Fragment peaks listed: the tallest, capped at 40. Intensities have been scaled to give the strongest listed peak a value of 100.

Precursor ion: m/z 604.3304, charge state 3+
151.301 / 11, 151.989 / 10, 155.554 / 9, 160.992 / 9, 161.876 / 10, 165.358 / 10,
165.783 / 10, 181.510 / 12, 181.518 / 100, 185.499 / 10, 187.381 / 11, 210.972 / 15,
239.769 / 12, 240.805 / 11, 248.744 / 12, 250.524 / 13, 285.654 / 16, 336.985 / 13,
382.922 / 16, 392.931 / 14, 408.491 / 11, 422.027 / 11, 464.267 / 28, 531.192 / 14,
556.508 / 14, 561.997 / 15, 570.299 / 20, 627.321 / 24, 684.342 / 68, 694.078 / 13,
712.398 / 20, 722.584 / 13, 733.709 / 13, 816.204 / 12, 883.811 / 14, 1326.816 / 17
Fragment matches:
570.299,y6+
285.654,y6++
627.321,y7+
684.342,y8+
712.398,b6+
464.267,b8++
Proposed sequence: LLRDVDKSSLGGPGSPGR
Reliability: 0.90
Competing matches: none close
Elemental formula: C76H131N25O26
Monoisotopic mass: 1809.9697 Da
Error: -0.2 ppm
Intensity explained: 28%
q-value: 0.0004
Protein match: Uncharacterized protein (CHLRE_06g289600v5, A0A2K3DQB5)
Species: Chlamydomonas reinhardtii

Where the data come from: Derived from Chlamydomonas reinhardtii. Sample conditions: strain: CC-4422 (dhc1b-3, mt+); genotype: dhc1b-3 temperature-sensitive dynein-2 heavy chain mutant; material: cilia; treatment: 34 °C for 10 hours, in situ DSSO cross-linking; medium: Tris-acetate-phosphate (TAP); extract: DSSO cross-linked peptides, size exclusion chromatography fraction; fraction: SEC C4. Peptides were generated by digestion with trypsin. Instrument of acquisition: Orbitrap Eclipse.